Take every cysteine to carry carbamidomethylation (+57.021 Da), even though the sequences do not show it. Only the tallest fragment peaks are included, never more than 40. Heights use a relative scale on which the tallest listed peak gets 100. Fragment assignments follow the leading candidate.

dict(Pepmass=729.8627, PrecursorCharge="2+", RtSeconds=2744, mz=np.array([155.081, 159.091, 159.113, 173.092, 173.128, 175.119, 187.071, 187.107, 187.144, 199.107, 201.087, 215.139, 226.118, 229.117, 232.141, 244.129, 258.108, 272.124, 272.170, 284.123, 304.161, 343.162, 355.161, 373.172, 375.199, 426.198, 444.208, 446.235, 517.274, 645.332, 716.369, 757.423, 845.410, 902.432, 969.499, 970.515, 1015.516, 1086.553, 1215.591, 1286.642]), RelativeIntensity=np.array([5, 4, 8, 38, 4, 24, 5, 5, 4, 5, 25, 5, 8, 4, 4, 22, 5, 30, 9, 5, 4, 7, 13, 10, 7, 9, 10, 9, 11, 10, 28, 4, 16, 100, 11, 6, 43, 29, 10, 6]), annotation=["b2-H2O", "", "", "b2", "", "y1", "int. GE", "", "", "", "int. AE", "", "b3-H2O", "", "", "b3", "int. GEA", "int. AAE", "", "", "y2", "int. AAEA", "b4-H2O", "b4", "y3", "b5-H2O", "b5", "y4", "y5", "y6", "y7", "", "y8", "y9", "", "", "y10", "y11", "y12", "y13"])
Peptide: TAAEALGEAQAAAER
Estimated confidence: 99%
Modified residues: none; Formula: C59H99N19O24; Monoisotopic mass: 1457.7110 Da; Error: -0.1 ppm; Matched intensity: 86%; Bond coverage: 13 of 14; Observed mass: 1457.711 Da

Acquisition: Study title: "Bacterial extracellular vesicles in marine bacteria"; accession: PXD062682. Survey of bacterial extracellular vesicles (BEVs) in surface waters along a South Pacific Ocean transect, comparing BEV protein cargo with the cellular metaproteome across oceanic provinces (upwelling, transition, gyre, western region). Seawater (~6 m) pre-filtered at 3 µm; cells collected on 0.22 µm filters; filtrate concentrated by tangential flow filtration (100 kDa), BEVs purified on an iodixanol gradient; proteins TCA-precipitated, reduced, alkylated, trypsin-digested; label-free LC-MS/MS on Q Exactive. Proteolysis was carried out with trypsin. The peptide ions were fragmented by HCD; the mass spectrometer was Q Exactive HF.